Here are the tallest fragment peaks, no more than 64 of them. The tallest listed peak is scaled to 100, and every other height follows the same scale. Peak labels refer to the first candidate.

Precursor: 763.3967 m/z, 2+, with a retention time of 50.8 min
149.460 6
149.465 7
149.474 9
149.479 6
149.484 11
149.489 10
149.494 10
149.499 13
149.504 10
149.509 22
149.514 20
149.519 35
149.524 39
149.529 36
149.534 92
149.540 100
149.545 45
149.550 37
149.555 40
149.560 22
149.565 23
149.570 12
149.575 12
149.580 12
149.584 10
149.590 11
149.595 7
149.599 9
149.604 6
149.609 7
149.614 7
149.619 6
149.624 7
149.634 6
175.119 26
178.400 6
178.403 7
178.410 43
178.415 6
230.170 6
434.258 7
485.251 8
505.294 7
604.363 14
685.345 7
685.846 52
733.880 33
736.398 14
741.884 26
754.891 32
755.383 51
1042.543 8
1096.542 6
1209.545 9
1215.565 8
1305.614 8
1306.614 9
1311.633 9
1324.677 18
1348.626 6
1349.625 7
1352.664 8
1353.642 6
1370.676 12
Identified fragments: none made
Hits: unidentified

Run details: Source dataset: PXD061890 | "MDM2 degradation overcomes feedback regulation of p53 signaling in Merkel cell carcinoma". Sample species: Homo sapiens. The protease here was trypsin. MS instrument: Orbitrap Fusion Lumos | fragmentation: HCD.